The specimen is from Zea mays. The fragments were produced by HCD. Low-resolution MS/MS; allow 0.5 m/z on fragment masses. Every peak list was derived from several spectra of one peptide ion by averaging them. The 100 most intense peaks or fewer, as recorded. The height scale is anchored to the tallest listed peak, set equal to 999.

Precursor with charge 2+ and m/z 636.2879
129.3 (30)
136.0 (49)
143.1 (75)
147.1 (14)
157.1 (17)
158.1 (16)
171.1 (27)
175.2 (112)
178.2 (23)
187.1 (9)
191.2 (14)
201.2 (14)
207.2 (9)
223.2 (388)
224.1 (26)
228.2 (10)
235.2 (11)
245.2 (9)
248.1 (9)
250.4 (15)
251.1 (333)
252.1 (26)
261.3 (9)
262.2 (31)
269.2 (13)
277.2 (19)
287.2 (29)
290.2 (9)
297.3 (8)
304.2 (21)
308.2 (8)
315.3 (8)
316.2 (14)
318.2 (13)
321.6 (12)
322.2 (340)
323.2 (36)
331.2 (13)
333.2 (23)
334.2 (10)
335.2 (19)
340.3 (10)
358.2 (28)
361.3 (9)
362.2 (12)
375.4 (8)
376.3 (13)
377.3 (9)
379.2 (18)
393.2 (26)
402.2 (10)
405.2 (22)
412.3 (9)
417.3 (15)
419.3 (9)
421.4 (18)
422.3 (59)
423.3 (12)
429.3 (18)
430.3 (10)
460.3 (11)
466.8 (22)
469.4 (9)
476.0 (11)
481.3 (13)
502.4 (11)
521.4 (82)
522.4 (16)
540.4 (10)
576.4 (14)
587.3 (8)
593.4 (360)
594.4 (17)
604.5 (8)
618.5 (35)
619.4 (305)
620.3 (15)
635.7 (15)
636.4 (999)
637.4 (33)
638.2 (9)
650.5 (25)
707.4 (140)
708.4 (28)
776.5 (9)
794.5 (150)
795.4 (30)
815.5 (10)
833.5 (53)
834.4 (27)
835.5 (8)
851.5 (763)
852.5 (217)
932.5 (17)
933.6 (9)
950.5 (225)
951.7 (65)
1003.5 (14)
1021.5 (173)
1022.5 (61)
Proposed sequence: SYAVGSGEVSC(+57.02)R, 0.99
Mods: carbamidomethylation on C11
Backbone bonds with an ion: 10 of 11
Residues whose order the peaks leave open: S1-Y2
Matched peaks:
175.2,y1
335.2,y2
422.3,y3
521.4,y4
650.5,y5
707.4,y6
794.5,y7
851.5,y8
950.5,y9
1021.5,y10
251.1,b2
322.2,b3
421.4,b4
157.1,y1-H2O
405.2,y3-NH3
932.5,y9-H2O
304.2,b3-H2O
223.2,a2
393.2,a4
136.0,immonium Y
423.3,y3+i
522.4,y4+i
708.4,y6+i
795.4,y7+i
852.5,y8+i
933.6,y9-H2O+i
951.7,y9+i
1022.5,y10+i